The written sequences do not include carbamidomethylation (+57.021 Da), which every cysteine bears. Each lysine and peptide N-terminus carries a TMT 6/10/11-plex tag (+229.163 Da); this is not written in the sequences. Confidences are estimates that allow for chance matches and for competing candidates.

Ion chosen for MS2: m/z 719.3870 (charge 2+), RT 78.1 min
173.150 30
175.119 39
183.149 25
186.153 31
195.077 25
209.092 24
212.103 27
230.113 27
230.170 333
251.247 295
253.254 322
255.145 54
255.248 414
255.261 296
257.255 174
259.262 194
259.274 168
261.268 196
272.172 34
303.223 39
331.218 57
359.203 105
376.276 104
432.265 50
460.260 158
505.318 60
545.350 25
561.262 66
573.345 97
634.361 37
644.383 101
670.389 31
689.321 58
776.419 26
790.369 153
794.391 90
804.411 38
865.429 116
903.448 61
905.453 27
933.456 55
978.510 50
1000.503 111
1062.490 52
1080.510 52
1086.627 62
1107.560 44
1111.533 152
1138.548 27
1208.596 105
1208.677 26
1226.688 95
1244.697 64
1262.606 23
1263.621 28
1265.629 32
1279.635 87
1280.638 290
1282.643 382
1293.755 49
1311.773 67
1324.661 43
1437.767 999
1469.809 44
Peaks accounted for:
1437.767 p
230.170 cleaved tag
460.260 b2
865.429 y5
376.276 y1
644.383 b4
573.345 b3
794.391 y4
505.318 y2
331.218 b1
933.456 b6
1062.490 b7
978.510 y6
432.265 a2
1107.560 y7
303.223 a1
804.411 b5
634.361 y3
776.419 a5
545.350 a3
Best hit: TELACEEK
Probability: 0.99
Alternatives: none found
Chemical formula: C55[13C]8H106N12[15N]2O21S

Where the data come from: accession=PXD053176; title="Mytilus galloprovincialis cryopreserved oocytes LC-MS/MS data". Sampled organism(s): Mytilus galloprovincialis. Proteins were subjected to digestion with trypsin. Recorded on LTQ Orbitrap Elite.